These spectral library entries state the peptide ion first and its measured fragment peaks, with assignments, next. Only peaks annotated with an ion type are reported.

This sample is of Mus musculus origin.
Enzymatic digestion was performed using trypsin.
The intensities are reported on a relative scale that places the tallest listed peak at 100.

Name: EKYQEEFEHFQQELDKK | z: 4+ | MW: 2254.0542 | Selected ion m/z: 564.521
129.102=100 y(1)-H2O
120.081=59 immonium F
136.076=56 immonium Y
102.055=33 a(1)
147.113=28 y(1)
275.207=28 y(2)
240.134=26 b(2)-H2O
110.072=24 immonium H
724.865=16 y(11)^2
586.809=14 y(9)^2
130.086=14 y(1)-NH3
101.071=14 immonium Q
503.322=12 y(4)
390.236=10 y(3)
129.594=10 y(2)-NH3^2
403.197=9 b(3)-H2O
531.259=9 b(4)-H2O
1035.550=8 y(8)
632.359=8 y(5)
244.128=8 DK internal
716.348=8 y(11)-NH3^2
292.129=8 YQ internal
414.178=7 FEH internal
660.300=7 b(5)-H2O
420.223=7 KYQ internal
739.321=6 b(11)-H2O^2
651.330=6 y(10)^2
138.108=5 y(2)^2
Confidence: 0.99

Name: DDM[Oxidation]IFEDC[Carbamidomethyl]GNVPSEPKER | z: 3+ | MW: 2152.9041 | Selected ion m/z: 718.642
842.435=100 y(7)
378.096=57 b(3)
529.308=24 y(4)
421.721=19 y(7)^2
832.373=13 y(14)^2
120.081=12 immonium F
175.119=12 y(1)
745.384=9 y(6)
941.500=8 y(8)
360.085=7 b(3)-H2O
332.102=7 C[Carbamidomethyl]GN internal
1112.560=6 y(10)
694.314=6 y(12)^2
432.259=6 y(3)
491.180=6 b(4)
636.802=5 y(11)^2
231.062=5 b(2)
271.141=5 GNV internal
314.099=5 b(3)-CH4SO
758.839=4 y(13)^2
888.918=4 y(15)^2
825.411=4 y(7)-NH3
447.128=4 DC[Carbamidomethyl]GN internal
463.184=4 a(4)
133.043=4 immonium C(cam)
277.119=3 FE internal
Confidence: 0.99